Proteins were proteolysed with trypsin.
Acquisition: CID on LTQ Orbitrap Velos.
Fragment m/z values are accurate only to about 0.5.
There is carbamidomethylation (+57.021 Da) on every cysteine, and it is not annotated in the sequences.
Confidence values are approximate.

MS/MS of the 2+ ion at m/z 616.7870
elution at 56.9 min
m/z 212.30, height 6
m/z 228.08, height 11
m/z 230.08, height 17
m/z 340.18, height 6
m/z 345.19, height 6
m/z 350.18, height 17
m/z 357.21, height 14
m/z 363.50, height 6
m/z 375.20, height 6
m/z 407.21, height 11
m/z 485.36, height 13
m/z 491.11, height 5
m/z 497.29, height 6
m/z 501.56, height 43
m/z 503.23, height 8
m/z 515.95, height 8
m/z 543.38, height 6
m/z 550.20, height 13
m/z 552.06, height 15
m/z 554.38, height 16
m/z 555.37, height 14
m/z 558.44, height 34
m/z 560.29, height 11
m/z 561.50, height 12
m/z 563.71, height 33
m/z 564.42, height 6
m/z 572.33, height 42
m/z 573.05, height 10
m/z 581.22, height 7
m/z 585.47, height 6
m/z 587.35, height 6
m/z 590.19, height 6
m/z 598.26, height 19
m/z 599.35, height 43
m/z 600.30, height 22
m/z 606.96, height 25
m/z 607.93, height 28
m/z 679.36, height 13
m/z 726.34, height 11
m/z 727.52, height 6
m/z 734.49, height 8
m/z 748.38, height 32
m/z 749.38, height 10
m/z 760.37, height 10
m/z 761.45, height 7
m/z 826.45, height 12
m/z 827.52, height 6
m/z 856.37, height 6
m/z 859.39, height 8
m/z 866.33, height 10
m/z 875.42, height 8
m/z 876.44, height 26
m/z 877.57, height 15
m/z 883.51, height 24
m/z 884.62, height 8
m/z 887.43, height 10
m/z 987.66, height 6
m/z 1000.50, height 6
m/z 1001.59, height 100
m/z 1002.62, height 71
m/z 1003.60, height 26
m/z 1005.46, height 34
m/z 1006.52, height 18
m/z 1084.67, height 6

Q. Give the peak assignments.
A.
- 572.33: b10++
- 1005.46: y9+
- 748.38: y7+
- 607.93: prec-H2O++
- 876.44: y8+
- 883.51: b8+
- 1006.52: y9+ iso1
- 350.18: y3+
- 554.38: y5+
- 877.57: y8+ iso1
- 357.21: b3+
- 679.36: b6+
- 485.36: b4+
- 826.45: b7+
- 560.29: y10++
- 228.08: b2+
- 407.21: y4+
- 866.33: b8-NH3+
- 749.38: y7+ iso1
- 859.39: y8-NH3+
- 884.62: b8+ iso1
- 503.23: y9++
- 827.52: b7+ iso1
- 340.18: b3-NH3+

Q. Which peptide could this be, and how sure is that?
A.
- LNEQGHFGPYA - 99%

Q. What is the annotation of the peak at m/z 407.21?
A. m/z 407.21 is y4+: the last 4 residues (GPYA), charge 1+.

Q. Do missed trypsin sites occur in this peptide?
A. Count: 0.

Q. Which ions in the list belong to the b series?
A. b2, b3, b4, b6, b7, b8 and b10.

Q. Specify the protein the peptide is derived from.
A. Type 1 encapsulin shell protein EncA (encA, Q1D6H4), residues 172 to 182.